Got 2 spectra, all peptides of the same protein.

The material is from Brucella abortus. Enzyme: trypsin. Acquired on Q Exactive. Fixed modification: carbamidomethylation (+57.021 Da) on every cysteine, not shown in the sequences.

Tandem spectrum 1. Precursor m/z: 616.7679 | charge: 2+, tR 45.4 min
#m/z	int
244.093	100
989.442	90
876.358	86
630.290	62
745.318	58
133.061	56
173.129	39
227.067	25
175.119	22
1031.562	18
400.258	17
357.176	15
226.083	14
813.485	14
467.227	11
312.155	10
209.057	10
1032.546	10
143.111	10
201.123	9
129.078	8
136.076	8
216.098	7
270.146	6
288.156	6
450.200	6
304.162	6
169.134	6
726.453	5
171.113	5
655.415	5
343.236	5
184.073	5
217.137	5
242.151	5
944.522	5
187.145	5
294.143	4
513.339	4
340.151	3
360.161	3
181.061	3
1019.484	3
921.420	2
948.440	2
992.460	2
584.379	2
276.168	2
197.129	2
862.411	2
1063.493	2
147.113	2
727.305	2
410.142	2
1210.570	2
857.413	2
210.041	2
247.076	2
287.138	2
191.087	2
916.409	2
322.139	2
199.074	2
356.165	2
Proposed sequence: DQLMDYYER
Match probability: 0.99
Alternatives: none found
Fragment assignments: b2 244.093; y7 989.442; y6 876.358; y4 630.290; y5 745.318; b2-NH3 227.067; y1 175.119; b3 357.176; b2-H2O 226.083; y3 467.227; Y immonium 136.076; a2 216.098; y3-NH3 450.200; y2 304.162; b3-NH3 340.151; LMD internal 360.161; y5-H2O 727.305; MDY internal 410.142; MD internal 247.076; y2-NH3 287.138
Probably mixed in: AVAAGM(+15.99)NPMDLK, charge 2, m/z 617.30; its peaks: y1 147.113; b2 171.113; b3 242.151; y8 921.420; y9 992.460; y10 1063.493

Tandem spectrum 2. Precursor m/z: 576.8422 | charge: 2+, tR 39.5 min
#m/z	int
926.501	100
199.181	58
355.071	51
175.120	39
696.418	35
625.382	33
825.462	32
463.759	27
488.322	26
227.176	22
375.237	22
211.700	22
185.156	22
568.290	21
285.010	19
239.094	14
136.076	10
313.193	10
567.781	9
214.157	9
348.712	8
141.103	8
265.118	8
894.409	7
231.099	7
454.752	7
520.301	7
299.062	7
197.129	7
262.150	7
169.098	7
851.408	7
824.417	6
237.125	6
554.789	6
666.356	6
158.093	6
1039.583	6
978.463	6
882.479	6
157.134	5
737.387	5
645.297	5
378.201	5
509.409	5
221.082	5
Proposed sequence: LLTEAHILSR
Match probability: 0.99
Alternatives: none found
Fragment assignments: y8 926.501; a2 199.181; y1 175.120; y6 696.418; y5 625.382; y7 825.462; y8 2+ 463.759; y4 488.322; b2 227.176; y3 375.237; y5 2+ 313.193; y6 2+ 348.712; TE internal 231.099; y8-H2O 2+ 454.752; y9 2+ 520.301; y2 262.150; y1-NH3 158.093

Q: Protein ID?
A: Acetyl-CoA hydrolase/transferase family protein (BruAb1_1062, Q57D74).

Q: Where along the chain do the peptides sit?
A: LLTEAHILSR (75-84), DQLMDYYER (458-466).

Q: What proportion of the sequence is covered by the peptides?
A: Sequence coverage: 19/496 residues, 4%.